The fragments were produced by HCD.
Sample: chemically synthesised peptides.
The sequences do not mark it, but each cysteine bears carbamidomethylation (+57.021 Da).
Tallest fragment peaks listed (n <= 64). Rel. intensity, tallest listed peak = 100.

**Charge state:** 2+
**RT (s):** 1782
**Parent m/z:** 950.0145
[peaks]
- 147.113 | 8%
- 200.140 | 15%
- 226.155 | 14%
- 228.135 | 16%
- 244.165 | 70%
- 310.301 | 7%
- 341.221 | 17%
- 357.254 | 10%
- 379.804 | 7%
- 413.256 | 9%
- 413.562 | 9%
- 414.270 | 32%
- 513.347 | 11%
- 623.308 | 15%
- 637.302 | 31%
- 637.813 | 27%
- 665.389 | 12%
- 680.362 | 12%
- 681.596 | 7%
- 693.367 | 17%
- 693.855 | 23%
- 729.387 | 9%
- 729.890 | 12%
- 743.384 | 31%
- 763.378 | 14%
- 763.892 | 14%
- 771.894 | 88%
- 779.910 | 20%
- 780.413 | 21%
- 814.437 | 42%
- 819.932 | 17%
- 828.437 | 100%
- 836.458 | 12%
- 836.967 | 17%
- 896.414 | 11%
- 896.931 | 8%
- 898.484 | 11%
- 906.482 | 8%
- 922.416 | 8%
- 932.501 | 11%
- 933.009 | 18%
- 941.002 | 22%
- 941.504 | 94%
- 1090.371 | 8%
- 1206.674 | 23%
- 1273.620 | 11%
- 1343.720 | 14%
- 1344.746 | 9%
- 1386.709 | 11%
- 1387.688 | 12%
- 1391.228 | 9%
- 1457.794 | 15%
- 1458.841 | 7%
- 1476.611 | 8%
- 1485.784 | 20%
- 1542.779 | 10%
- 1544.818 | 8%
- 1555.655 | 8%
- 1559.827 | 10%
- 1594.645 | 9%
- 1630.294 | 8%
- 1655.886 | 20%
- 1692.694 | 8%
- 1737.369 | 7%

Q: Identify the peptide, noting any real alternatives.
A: NLLTNHSNQNHLVGIPK
Est. probability: 99%
Runners-up: none

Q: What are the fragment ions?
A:
828.437 b15^2
941.504 precursor-17^2
771.894 b14^2
244.165 y2
414.270 y4
637.302 b11^2
743.384 b13^2
1206.674 y11
693.855 b12^2
941.002 precursor-18^2
780.413 b7
1485.784 b13
779.910 y14^2
1655.886 b15
693.367 b6
819.932 b15-17^2
341.221 b3
836.967 y15^2 isotope
228.135 b2
200.140 a2
763.378 b7-17
1343.720 y12
226.155 y2-18
729.890 y13^2 isotope
836.458 y15^2
1273.620 b11
1386.709 b12
513.347 y5
357.254 y3
1542.779 b14
729.387 y13^2
147.113 y1